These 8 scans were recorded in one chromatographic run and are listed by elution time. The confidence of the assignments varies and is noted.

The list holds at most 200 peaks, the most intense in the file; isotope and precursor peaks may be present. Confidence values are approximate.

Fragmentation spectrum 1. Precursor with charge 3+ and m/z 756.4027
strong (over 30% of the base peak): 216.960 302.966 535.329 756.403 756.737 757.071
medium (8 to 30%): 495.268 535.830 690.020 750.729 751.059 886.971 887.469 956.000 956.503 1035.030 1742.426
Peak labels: {"495.268": "b5", "535.329": "y9^2", "535.830": "y9^2 M+1", "750.729": "prec-NH3^3", "751.059": "prec-NH3^3 M+1", "756.403": "prec^3", "756.737": "prec^3 M+1", "757.071": "prec^3 M+2", "886.971": "y15^2", "887.469": "y15^2 M+1"}
Call: KASAHSIVEC[Carbamidomethyl]DPVRKEVSVR, probability 0.60

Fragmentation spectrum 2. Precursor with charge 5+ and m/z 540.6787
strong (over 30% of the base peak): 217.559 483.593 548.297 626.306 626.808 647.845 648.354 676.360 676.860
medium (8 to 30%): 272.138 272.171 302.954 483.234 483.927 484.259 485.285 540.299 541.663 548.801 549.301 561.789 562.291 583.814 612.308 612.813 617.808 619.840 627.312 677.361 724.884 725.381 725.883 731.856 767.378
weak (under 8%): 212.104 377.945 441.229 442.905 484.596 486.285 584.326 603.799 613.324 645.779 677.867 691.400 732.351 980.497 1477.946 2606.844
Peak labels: {"212.104": "GPG internal", "272.138": "b2", "441.229": "b8^2", "483.234": "b5", "483.593": "y15^3", "483.927": "y15^3 M+1", "484.259": "y15^3 M+2", "484.596": "y15^3 M+3", "485.285": "y5", "486.285": "y5 M+1", "548.297": "y10^2", "548.801": "y10^2 M+1", "549.301": "y10^2 M+2", "561.789": "b11^2", "562.291": "b11^2 M+1", "583.814": "y11^2", "626.306": "b12^2", "626.808": "b12^2 M+1", "627.312": "b12^2 M+2", "647.845": "y13^2", "676.360": "y14^2", "676.860": "y14^2 M+1", "677.361": "y14^2 M+2", "677.867": "y14^2 M+3", "724.884": "y15^2", "725.381": "y15^2 M+1", "725.883": "y15^2 M+2", "731.856": "b15^2", "732.351": "b15^2 M+1", "767.378": "b16^2"}
Call: RDGPGLERSPGEPGGAAPEREVPAAAR, probability 0.90
Formula: C112H183N39O39; Order not shown by the fragments: R1-D2, G3-G5, L6-R8, S9-G11, P18-V22, P23-R27

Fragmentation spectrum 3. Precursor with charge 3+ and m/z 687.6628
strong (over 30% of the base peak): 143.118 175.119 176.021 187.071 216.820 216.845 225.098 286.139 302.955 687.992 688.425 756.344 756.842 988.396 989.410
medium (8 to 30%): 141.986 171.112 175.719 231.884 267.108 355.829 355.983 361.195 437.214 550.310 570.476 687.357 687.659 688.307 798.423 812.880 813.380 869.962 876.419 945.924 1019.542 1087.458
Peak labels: {"143.118": "a2", "171.112": "b2", "175.119": "y1", "361.195": "y2", "437.214": "b4", "687.659": "prec^3", "756.344": "y12^2", "756.842": "y12^2 M+1", "812.880": "y13^2", "813.380": "y13^2 M+1", "876.419": "y7", "945.924": "y15^2"}
Call: AVEHIFETEEGSKNEWR, probability 0.90
Formula: C90H133N25O31; Order not shown by the fragments: A1-V2, E3-H4, F6-E10, G11-E15

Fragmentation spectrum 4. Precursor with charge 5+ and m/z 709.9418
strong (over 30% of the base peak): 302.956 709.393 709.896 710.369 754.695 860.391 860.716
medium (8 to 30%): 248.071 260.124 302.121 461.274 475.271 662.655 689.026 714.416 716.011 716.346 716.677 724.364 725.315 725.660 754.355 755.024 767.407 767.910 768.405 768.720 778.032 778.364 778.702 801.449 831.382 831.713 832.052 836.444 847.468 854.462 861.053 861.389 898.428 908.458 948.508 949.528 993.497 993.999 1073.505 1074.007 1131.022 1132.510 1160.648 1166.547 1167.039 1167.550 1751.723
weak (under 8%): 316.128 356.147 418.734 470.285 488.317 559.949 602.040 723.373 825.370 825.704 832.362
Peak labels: {"248.071": "SC[Carbamidomethyl] internal", "356.147": "PEE internal", "418.734": "b7-H2O^2", "475.271": "b8-H2O^2", "488.317": "y4", "714.416": "y6", "716.011": "y19^3", "716.346": "y19^3 M+1", "716.677": "y19^3 M+2", "723.373": "b6-H2O", "754.355": "y20^3", "754.695": "y20^3 M+1", "755.024": "y20^3 M+2", "767.407": "y13^2", "767.910": "y13^2 M+1", "768.405": "y13^2 M+2", "778.032": "y21^3", "778.364": "y21^3 M+1", "778.702": "y21^3 M+2", "801.449": "y7", "831.382": "y22^3", "831.713": "y22^3 M+1", "832.052": "y22^3 M+2", "836.444": "b7-H2O", "854.462": "b7", "860.391": "y23^3", "948.508": "y8", "949.528": "b8-H2O", "993.497": "y18^2", "993.999": "y18^2 M+1", "1073.505": "y19^2", "1074.007": "y19^2 M+1", "1131.022": "y20^2", "1166.547": "y21^2", "1167.039": "y21^2 M+1", "1167.550": "y21^2 M+2"}
Call: EKKPEELISC[Carbamidomethyl]ADC[Carbamidomethyl]GNSGHPSC[Carbamidomethyl]LKFSPELTVR, probability 0.90
Formula: C149H241N43O51S3; Order not shown by the fragments: E1-L7, G14-H18, P19-K23, P26-E27, L28-R31

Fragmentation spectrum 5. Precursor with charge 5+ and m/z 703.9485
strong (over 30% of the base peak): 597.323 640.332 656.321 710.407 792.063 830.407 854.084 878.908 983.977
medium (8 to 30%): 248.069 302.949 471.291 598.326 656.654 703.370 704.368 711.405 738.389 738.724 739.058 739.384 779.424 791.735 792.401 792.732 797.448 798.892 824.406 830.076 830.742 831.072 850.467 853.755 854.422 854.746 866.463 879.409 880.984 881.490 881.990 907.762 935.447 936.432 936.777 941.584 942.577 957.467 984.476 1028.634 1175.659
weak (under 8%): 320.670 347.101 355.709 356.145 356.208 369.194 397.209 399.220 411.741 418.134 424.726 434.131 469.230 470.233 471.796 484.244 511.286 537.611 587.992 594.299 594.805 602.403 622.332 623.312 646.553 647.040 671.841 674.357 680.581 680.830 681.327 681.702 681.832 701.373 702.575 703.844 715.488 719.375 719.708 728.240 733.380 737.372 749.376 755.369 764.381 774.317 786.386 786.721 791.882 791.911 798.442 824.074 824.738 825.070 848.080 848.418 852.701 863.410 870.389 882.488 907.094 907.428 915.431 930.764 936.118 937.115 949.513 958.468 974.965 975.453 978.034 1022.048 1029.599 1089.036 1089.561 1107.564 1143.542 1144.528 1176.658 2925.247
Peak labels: {"347.101": "C[Carbamidomethyl]AD internal", "355.709": "b6^2", "356.145": "PEE internal", "356.208": "b6^2 M+1", "399.220": "b7^2", "469.230": "PEEL internal", "471.291": "y8^2", "471.796": "y8^2 M+1", "484.244": "b4", "597.323": "b5", "598.326": "b5 M+1", "602.403": "y5", "710.407": "b6", "711.405": "b6 M+1", "715.488": "y6", "719.375": "y19^3", "719.708": "y19^3 M+1", "738.389": "y20^3", "738.724": "y20^3 M+1", "739.058": "y20^3 M+2", "779.424": "b7-H2O", "791.735": "y21^3", "792.063": "y21^3 M+1", "792.401": "y21^3 M+2", "792.732": "y21^3 M+3", "797.448": "b7", "830.076": "y22^3", "830.407": "y22^3 M+1", "830.742": "y22^3 M+2", "831.072": "y22^3 M+3", "853.755": "y23^3", "854.084": "y23^3 M+1", "854.422": "y23^3 M+2", "880.984": "y15^2", "881.490": "y15^2 M+1", "881.990": "y15^2 M+2", "882.488": "y15^2 M+3", "907.094": "y24^3", "907.428": "y24^3 M+1", "907.762": "y24^3 M+2", "936.118": "y25^3", "941.584": "y8", "949.513": "y16^2", "957.467": "b8", "958.468": "b8 M+1", "978.034": "y17^2", "1143.542": "b10", "1175.659": "y10", "1176.658": "y10 M+1"}
Call: KPEELISC[Carbamidomethyl]ADC[Carbamidomethyl]GNSGHPSC[Carbamidomethyl]LKFSPELTVRVK, probability 0.99
Formula: C149H243N43O49S3; Order not shown by the fragments: K1-E4, N13-S14, P17-K21, F22-S23, P24-E25, T27-K31

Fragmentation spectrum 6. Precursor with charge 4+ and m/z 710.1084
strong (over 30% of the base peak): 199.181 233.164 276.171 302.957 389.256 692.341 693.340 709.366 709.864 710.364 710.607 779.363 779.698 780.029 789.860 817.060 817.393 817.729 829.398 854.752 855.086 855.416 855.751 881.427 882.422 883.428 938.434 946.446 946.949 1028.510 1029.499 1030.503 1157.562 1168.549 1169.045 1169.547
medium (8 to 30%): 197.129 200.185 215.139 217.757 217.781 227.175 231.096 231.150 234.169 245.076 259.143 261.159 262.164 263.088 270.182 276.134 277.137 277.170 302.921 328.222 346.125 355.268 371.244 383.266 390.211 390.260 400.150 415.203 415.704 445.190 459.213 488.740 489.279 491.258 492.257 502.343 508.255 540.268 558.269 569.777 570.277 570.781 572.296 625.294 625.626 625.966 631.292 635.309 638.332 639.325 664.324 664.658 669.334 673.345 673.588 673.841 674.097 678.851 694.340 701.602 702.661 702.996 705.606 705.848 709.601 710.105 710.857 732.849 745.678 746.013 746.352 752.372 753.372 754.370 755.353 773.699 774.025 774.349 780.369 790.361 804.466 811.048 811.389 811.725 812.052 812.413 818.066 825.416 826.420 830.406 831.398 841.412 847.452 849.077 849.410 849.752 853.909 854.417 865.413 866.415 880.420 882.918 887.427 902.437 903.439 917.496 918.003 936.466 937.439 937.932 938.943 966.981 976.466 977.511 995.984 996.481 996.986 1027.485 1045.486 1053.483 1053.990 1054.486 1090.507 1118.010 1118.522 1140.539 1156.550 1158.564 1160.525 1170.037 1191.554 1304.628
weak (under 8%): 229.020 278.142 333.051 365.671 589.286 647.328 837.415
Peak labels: {"197.129": "IT-H2O internal", "199.181": "LI-CO internal", "200.185": "LI-CO internal M+1", "215.139": "IT internal", "227.175": "LI internal", "231.096": "TE internal", "245.076": "ED internal", "259.143": "b2-NH3", "276.171": "b2", "328.222": "LIT internal", "346.125": "TED internal", "355.268": "KLI internal", "371.244": "b3-H2O", "389.256": "b3", "390.260": "b3 M+1", "415.203": "y7^2", "415.704": "y7^2 M+1", "445.190": "TEDV internal", "488.740": "y8^2", "502.343": "b4", "631.292": "y16^3", "635.309": "y5", "664.324": "y17^3", "664.658": "y17^3 M+1", "678.851": "b12-NH3^2", "692.341": "y6", "693.340": "y6 M+1", "694.340": "y6 M+2", "702.661": "y18^3", "702.996": "y18^3 M+1", "705.606": "prec-H2O^4", "705.848": "prec-NH3^4", "710.105": "prec^4", "732.849": "y12^2", "745.678": "y19^3", "746.013": "y19^3 M+1", "746.352": "y19^3 M+2", "779.363": "y20^3", "779.698": "y20^3 M+1", "780.029": "y20^3 M+2", "780.369": "y20^3 M+3", "789.860": "y13^2", "790.361": "y13^2 M+1", "817.060": "b21^3", "817.393": "b21^3 M+1", "817.729": "b21^3 M+2", "818.066": "b21^3 M+3", "829.398": "y7", "830.406": "y7 M+1", "847.452": "b7", "853.909": "y14^2", "854.417": "y14^2 M+1", "854.752": "b22^3", "855.086": "b22^3 M+1", "855.416": "b22^3 M+2", "855.751": "b22^3 M+3", "882.422": "y15^2", "882.918": "y15^2 M+1", "937.439": "y16-H2O^2", "937.932": "y16-NH3^2", "938.434": "y16-NH3^2 M+1", "938.943": "y16-NH3^2 M+2", "946.446": "y16^2", "946.949": "y16^2 M+1", "976.466": "y8", "995.984": "y17^2", "996.481": "y17^2 M+1", "996.986": "y17^2 M+2", "1053.483": "y18^2", "1053.990": "y18^2 M+1", "1054.486": "y18^2 M+2", "1090.507": "y9", "1118.010": "y19^2", "1168.549": "y20^2", "1169.045": "y20^2 M+1", "1169.547": "y20^2 M+2", "1191.554": "y10", "1304.628": "y11"}
Call: FKLITEDVQGKNC[Carbamidomethyl]LTNFHGMDLTR, probability 0.99
Formula: C123H197N35O38S2; Order not shown by the fragments: F1-K2, M20-D21, T23-R24

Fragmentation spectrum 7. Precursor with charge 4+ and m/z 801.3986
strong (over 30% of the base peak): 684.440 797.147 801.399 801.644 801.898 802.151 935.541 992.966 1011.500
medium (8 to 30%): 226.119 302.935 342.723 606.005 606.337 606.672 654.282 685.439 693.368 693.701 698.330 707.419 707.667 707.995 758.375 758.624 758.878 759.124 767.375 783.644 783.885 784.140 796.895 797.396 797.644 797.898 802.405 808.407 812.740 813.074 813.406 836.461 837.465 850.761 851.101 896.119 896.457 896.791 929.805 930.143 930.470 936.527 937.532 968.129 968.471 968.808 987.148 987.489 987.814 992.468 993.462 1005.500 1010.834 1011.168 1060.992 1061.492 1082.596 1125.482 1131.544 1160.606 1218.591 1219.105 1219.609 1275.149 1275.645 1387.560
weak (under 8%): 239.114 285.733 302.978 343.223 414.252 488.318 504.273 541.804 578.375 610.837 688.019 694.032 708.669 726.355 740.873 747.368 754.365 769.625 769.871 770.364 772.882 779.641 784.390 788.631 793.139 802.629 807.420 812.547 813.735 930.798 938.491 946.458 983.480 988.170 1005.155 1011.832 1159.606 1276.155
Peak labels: {"226.119": "b3-H2O", "239.114": "TH internal", "541.804": "y8^2", "578.375": "y4", "606.005": "y14^3", "606.337": "y14^3 M+1", "606.672": "y14^3 M+2", "654.282": "b7", "693.368": "y16^3", "693.701": "y16^3 M+1", "694.032": "y16^3 M+2", "707.419": "y5", "707.667": "b20^3", "707.995": "b20^3 M+1", "758.375": "y26^4", "758.624": "y26^4 M+1", "758.878": "y26^4 M+2", "759.124": "y26^4 M+3", "767.375": "b8", "796.895": "prec-H2O^4", "797.147": "prec-NH3^4", "797.396": "prec-NH3^4 M+1", "797.644": "prec-NH3^4 M+2", "797.898": "prec-NH3^4 M+3", "801.399": "prec^4", "801.644": "prec^4 M+1", "801.898": "prec^4 M+2", "802.151": "prec^4 M+3", "812.740": "y20^3", "813.074": "y20^3 M+1", "813.406": "y20^3 M+2", "813.735": "y20^3 M+3", "836.461": "y6", "837.465": "y6 M+1", "896.119": "y22^3", "896.457": "y22^3 M+1", "896.791": "y22^3 M+2", "929.805": "y23^3", "930.143": "y23^3 M+1", "930.470": "y23^3 M+2", "930.798": "y23^3 M+3", "935.541": "y7", "987.148": "y25^3", "987.489": "y25^3 M+1", "992.468": "b19^2", "992.966": "b19^2 M+1", "993.462": "b19^2 M+2", "1010.834": "y26^3", "1011.168": "y26^3 M+1", "1011.500": "y26^3 M+2", "1011.832": "y26^3 M+3", "1060.992": "b20^2", "1061.492": "b20^2 M+1", "1082.596": "y8", "1125.482": "b12", "1218.591": "y20^2", "1275.149": "y21^2", "1275.645": "y21^2 M+1", "1276.155": "y21^2 M+2", "1387.560": "b14"}
Call: ATAGDTHLGGEDFDNRLVNHFVEEFKRK, probability 0.99
Formula: C140H212N42O45; Order not shown by the fragments: A1-T2, G4-D5, G9-D12, F13-D14, N15-N19, F25-K28

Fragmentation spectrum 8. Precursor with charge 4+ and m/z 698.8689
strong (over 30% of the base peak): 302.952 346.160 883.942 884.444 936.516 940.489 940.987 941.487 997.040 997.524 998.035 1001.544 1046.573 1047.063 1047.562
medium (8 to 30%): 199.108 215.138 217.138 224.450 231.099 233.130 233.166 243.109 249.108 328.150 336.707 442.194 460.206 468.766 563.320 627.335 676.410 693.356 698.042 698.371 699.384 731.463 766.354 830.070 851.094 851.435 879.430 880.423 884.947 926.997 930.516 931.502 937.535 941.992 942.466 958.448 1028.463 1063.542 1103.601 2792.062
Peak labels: {"199.108": "b2-NH3", "231.099": "y2-H2O", "243.109": "QN internal", "249.108": "y2", "328.150": "y3-H2O", "346.160": "y3", "442.194": "y4-H2O", "460.206": "y4", "627.335": "b16^3", "883.942": "b15^2", "884.444": "b15^2 M+1", "884.947": "b15^2 M+2", "930.516": "b8", "931.502": "b16-H2O^2", "940.489": "b16^2", "940.987": "b16^2 M+1", "941.487": "b16^2 M+2", "941.992": "b16^2 M+3", "997.040": "b17^2", "1001.544": "b9", "1046.573": "b18^2", "1103.601": "y19^2"}
Call: SKKNEIMVAPDKDYFLIVIQNPTE, probability 0.90
Formula: C126H202N30O39S; Order not shown by the fragments: S1-E5, I6-V8, P10-F15, I19-Q20, T23-E24

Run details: Sampled organism(s): Homo sapiens. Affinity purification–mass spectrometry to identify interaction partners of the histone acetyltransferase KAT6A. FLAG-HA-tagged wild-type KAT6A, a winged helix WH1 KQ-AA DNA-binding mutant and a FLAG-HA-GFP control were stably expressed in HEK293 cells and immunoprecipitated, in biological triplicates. Conditions of this sample: strain: HEK293; material: cells; extract: FLAG immunoprecipitation. Digested with trypsin. Fragmentation by HCD; spectra measured on Q Exactive HF.